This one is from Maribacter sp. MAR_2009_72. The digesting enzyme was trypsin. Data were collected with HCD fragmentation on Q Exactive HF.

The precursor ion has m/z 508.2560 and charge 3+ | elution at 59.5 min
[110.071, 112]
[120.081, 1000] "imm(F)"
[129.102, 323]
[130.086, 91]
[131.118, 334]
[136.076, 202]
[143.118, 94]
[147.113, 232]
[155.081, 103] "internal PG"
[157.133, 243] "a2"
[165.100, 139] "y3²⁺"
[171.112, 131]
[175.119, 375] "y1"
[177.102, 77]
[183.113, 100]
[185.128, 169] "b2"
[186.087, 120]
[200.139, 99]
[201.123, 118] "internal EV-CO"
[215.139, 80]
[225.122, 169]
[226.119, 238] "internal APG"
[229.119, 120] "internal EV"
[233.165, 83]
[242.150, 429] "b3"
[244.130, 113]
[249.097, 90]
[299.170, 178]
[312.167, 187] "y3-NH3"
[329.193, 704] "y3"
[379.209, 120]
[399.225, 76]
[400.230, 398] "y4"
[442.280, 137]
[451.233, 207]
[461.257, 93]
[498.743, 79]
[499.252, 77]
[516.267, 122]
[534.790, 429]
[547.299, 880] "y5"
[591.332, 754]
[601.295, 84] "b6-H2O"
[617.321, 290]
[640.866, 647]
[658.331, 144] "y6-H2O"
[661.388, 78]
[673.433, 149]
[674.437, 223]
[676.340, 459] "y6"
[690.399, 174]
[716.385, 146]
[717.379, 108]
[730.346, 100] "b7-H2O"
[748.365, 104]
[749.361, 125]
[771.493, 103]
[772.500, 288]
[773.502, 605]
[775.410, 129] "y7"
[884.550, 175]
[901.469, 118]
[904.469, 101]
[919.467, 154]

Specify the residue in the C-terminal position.
Arginine [R].

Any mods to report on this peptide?
The answer is no.

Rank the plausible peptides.
* LAGFETEVEFAPGR, probability 99%

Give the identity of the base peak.
Peak at m/z 120.081, assigned imm(F): the immonium ion of phenylalanine.

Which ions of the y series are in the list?
y1, y3, y4, y5, y6 and y7.

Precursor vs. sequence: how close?
The computed m/z is 508.2561; the error is therefore -0.1 ppm.